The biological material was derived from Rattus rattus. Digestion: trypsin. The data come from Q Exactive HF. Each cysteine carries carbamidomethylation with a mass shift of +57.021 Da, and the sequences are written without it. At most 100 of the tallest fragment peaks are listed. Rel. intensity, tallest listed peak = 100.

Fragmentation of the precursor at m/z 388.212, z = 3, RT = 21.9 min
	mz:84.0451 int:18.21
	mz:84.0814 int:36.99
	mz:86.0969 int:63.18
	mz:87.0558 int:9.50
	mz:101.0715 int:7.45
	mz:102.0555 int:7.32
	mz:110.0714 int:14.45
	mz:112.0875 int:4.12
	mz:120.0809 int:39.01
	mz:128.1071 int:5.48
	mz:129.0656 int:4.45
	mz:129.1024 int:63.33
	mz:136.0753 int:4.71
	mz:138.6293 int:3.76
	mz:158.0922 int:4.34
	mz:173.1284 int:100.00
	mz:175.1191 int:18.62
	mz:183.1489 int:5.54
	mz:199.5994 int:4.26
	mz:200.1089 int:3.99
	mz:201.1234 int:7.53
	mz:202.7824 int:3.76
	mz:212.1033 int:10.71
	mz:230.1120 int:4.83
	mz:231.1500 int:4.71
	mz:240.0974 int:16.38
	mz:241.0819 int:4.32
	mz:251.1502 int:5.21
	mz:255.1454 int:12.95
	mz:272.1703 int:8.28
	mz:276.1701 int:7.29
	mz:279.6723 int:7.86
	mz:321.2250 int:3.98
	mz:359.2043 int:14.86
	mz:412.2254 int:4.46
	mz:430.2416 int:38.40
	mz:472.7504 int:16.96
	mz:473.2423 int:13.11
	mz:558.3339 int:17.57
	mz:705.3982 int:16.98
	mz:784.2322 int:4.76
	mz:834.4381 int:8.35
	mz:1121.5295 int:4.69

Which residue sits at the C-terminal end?
Arginine (R)

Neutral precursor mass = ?
Neutral mass: 1161.614 Da; formula: (m/z − 1.00728) × 3.

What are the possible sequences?
  SLQEFKASPR [almost certain]

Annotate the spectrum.
175.1191 is y1, 272.1703 is y2, 359.2043 is y3, 430.2416 is y4, 558.3339 is y5, 279.6723 is y5(2+), 705.3982 is y6, 834.4381 is y7, 201.1234 is b2, 158.0922 is y1-17, 255.1454 is y2-17, 412.2254 is y4-18, 472.7504 is y8-18(2+), 473.2423 is y8-17(2+), 173.1284 is a2, 276.1701 is FK internal, 84.0451 is immonium E-18, 84.0814 is immonium K-17, 86.0969 is immonium L/I, 101.0715 is immonium Q, 102.0555 is immonium E, 112.0875 is immonium R-17, 120.0809 is immonium F

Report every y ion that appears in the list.
y1, y2, y3, y4, y5, y6 and y7.

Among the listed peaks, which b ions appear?
b2.

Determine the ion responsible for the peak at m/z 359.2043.
The ion observed at m/z 359.2043 is y3. It represents the last 3 residues (SPR), charge 1+.